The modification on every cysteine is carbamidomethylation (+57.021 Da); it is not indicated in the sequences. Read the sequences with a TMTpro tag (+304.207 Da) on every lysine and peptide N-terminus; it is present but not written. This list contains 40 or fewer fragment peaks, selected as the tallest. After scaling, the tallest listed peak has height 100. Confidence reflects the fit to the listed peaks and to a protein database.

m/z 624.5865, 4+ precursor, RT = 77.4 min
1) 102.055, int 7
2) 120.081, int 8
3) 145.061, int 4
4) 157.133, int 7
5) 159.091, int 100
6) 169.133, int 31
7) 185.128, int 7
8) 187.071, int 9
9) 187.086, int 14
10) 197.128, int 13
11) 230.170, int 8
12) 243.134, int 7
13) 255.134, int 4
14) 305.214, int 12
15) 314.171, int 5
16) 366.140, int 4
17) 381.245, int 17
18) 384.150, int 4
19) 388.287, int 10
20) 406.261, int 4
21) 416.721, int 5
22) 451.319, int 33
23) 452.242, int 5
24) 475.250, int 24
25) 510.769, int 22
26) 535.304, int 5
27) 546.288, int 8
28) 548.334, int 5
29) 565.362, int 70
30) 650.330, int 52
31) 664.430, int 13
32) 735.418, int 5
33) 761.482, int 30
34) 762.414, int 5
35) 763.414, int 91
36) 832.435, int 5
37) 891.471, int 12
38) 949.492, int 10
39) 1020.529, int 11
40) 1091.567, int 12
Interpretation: TEDLWAALEAGSGEPVNK [99%]
Modifications: only the fixed ones; Formula: C98[13C]14H177N23[15N]4O36; Theoretical neutral mass: 2494.3201 Da; Intensity explained: 81%; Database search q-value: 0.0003; Neutral mass: 2494.317 Da
Annotation: {"imm W": 159.09, "b4": 763.41, "y2": 565.36, "b3": 650.33, "y1": 451.32, "int(PV-CO)": 169.13, "y4": 761.48, "y4++": 381.25, "y3": 664.43, "int(PV)": 197.13, "whole tag": 305.21, "b7": 1091.57, "b6": 1020.53, "b5": 949.49, "int(GE)": 187.07, "imm E": 102.06, "int(LE)": 243.13, "int(AL)": 185.13, "int(AL-CO)": 157.13, "y2-NH3": 548.33, "a4": 735.42, "int(ALE)": 314.17, "b2": 535.30, "b1": 406.26, "int(GS)": 145.06}

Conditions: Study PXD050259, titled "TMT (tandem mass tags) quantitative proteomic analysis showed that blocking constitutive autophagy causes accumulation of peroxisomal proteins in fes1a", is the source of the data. Sample origin: Arabidopsis thaliana. Recorded for this sample: material: seedlings; medium: MS solid medium. The proteins had been digested by trypsin. Mass spectrometer Q Exactive HF, fragmentation HCD.